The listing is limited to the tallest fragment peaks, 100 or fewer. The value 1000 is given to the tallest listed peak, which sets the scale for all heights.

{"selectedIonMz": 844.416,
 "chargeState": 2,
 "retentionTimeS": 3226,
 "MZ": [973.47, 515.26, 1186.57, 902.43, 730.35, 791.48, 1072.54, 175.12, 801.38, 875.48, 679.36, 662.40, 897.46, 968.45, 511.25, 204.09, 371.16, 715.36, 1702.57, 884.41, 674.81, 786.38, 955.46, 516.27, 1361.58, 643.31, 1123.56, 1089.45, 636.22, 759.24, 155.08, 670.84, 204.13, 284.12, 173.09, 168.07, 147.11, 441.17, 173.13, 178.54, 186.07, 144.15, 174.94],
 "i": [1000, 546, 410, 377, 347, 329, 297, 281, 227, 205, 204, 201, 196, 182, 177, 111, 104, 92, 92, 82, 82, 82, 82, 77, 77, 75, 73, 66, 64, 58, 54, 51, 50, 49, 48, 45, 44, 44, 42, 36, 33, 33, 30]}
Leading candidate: ATESLNVATASQPGADR
Confidence in the match: firm
Formula: C68H114N22O28 | Calculated mass: 1686.8173 Da | Matched intensity: 60% | Cleavages seen: 10 of 16 | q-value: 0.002 | Protein match: RB binding protein 6, ubiquitin ligase (Rbbp6, A0ABK0LEQ4) | Taxon: Rattus norvegicus | Neutral mass: 1686.817 Da | Order not fixed by the main ion series: A1-T2, E3-L5, P13-D16
Explained peaks:
ion	m/z
b2-H2O	155.08
b2	173.09
y1	175.12
b3-H2O	284.12
b4-H2O	371.16
y5	515.26
y6	643.31
b7	715.36
y7	730.35
y8	801.38
y9-H2O	884.41
y9	902.43
y10-H2O	955.46
y10	973.47
y11	1072.54
y12	1186.57

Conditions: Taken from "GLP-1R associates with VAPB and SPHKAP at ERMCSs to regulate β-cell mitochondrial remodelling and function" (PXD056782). Biological source: Rattus norvegicus. Anti-FLAG bead pull-down of SNAP/FLAG-hGLP-1R from INS-1 832/3 lysates; on-bead trypsin digestion in 1 M urea, C18 desalting; nano-LC on 75 cm C18 column, 90 min gradient; Q Exactive positive-mode DDA top-12 HCD. Recorded for this sample: material: beta cell line (insulinoma cells); extract: anti-FLAG co-immunoprecipitate, on-bead tryptic digest. The digesting enzyme was trypsin. The instrument was Q Exactive, and the fragmentation method was HCD.